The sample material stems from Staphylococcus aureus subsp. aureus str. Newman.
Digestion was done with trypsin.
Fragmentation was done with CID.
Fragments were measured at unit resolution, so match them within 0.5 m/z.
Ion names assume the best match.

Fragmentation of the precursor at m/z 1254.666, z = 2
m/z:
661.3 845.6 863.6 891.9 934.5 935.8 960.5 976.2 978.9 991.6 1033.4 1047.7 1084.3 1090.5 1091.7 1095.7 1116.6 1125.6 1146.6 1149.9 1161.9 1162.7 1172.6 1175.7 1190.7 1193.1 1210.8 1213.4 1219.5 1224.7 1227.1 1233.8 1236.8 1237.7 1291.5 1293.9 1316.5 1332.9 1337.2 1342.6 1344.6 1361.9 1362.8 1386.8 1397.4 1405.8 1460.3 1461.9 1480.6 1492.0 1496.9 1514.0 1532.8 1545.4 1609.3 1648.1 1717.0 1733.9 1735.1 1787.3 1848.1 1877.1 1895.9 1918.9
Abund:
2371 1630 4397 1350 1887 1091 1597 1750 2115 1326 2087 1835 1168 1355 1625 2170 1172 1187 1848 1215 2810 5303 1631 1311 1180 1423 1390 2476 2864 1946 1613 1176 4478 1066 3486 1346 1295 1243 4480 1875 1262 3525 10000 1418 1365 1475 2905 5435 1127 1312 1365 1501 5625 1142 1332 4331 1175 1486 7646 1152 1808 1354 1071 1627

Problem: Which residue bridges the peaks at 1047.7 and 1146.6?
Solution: The peaks are 98.9 apart, matching valine (V) with residue mass 99.1.

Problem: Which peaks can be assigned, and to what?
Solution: y7 = 863.6 | y9 = 1091.7 | y10 = 1162.7 | y11 = 1291.5 | y12 = 1362.8 | y13 = 1461.9 | y14 = 1532.8 | y15 = 1648.1 | y16 = 1735.1 | y17 = 1848.1 | y18 = 1918.9 | y21^2 = 1116.6 | b6 = 661.3 | b10 = 1047.7 | b11 = 1146.6 | y7-H2O = 845.6 | y16-H2O = 1717.0

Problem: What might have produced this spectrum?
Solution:
1. YIIAEALSDAVAEALDWDK(+8)ASIK(+8) 99%